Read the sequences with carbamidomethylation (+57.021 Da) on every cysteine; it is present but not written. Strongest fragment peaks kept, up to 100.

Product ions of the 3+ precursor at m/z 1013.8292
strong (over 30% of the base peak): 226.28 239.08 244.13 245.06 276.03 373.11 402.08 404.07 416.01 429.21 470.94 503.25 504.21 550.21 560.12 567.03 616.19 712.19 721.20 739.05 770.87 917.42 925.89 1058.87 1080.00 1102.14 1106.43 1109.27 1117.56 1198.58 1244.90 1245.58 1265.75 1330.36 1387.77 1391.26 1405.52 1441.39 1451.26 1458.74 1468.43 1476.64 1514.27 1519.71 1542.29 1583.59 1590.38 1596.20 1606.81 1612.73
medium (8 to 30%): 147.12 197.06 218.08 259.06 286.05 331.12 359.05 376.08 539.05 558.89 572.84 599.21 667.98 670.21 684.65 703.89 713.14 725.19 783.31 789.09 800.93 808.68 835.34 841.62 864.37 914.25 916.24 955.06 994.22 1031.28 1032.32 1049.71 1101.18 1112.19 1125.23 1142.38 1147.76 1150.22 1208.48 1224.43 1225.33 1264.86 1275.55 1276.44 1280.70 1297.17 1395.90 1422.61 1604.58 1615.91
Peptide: DCQYTALLEDKILAEDEDGNEITALAK as its M+1 isotope
Reliability: 0.55
Alternative assignments: DCQYTALLEDKILAEDEDGN(deam)EITALAK (0.30); other (0.15)
From protein: Putative major head protein (ORF122, F1D1E5)
Position in protein: 131-157
Fragment assignments (top candidate): {"147.12": "y1", "218.08": "y2", "331.12": "y3", "402.08": "y4", "503.25": "y5", "1275.55": "y12", "276.03": "b2", "404.07": "b3", "567.03": "b4", "1147.76": "b20^2", "721.20": "b6-H2O", "835.34": "b7-NH3", "376.08": "a3", "1422.61": "a12"}

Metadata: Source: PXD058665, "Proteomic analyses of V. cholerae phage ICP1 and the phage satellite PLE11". Organisms in this study: Vibrio cholerae O1 biovar El Tor str. N16961 and Vibrio phage ICP1_2006_E. Digest: trypsin. MS/MS on Orbitrap Fusion Lumos, fragmentation by HCD. Fragments were measured at unit resolution, so match them within 0.5 m/z.